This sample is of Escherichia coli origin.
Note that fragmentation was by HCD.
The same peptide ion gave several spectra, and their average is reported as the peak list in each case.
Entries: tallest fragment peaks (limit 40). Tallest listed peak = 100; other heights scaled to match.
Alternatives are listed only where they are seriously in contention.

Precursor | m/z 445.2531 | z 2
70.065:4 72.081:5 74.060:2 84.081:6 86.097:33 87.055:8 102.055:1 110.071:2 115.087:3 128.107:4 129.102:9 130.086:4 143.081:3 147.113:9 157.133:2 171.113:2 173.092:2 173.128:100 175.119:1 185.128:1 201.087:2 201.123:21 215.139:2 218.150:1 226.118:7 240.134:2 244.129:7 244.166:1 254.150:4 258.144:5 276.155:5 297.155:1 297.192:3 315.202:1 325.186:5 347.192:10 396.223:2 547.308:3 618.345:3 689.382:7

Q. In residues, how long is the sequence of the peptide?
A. Number of residues: 9.

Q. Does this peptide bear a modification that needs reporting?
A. Nope.

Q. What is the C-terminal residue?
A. The residue is lysine (K).

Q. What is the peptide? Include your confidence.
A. {"SLAATVAEK": "99%"}

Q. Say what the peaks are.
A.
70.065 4 n/a
72.081 5 Imm-V
74.060 2 Imm-T
84.081 6 Imm-K-NH3
86.097 33 Imm-L/I
87.055 8 n/a
102.055 1 Imm-E
110.071 2 n/a
115.087 3 internal AA-CO
128.107 4 n/a
129.102 9 y1-H2O
130.086 4 y1-NH3
143.081 3 internal AA
147.113 9 y1
157.133 2 internal LA-CO
171.113 2 internal VA
173.092 2 internal AT
173.128 100 a2
175.119 1 n/a
185.128 1 internal LA
201.087 2 internal AE
201.123 21 b2
215.139 2 n/a
218.150 1 n/a
226.118 7 internal AAT-H2O
240.134 2 n/a
244.129 7 internal AAT
244.166 1 a3
254.150 4 b3-H2O
258.144 5 y2-H2O
276.155 5 y2
297.155 1 n/a
297.192 3 n/a
315.202 1 n/a
325.186 5 b4-H2O
347.192 10 y3
396.223 2 n/a
547.308 3 y5
618.345 3 y6
689.382 7 y7